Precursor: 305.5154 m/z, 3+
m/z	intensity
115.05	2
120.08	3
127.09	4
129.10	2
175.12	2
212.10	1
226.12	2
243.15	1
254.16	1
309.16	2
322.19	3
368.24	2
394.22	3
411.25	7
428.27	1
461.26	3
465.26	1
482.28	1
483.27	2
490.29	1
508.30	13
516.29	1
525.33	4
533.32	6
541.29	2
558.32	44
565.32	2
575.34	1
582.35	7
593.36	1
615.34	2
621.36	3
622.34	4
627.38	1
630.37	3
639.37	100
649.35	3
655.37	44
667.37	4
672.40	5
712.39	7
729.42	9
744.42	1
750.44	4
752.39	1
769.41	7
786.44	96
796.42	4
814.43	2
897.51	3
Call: KGGPPRRF
Confidence: 99%
Modified residues: none
Intensity explained: 54%
Backbone bonds with an ion: 5 of 7
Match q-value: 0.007
Fragment matches: y7 = 786.44, y4-NH3 = 558.32, y5-NH3 = 655.37, y6 = 729.42, y6-NH3 = 712.39, y7-NH3 = 769.41, y5 = 672.40, y3-NH3 = 461.26, y2 = 322.19, Imm-F = 120.08, internal-GG = 115.05, b3-NH3 = 226.12, internal-GGPP = 309.16, internal-GGP = 212.10, y4 = 575.34, internal-PR = 254.16, b3 = 243.15

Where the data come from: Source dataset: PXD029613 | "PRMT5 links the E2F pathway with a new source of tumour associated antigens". The origin of the sample is Homo sapiens. Experimental condition: strain: HCT116; material: colon cancer cells. Sample preparation did not include digestion with a protease. Recorded on Orbitrap Fusion Lumos.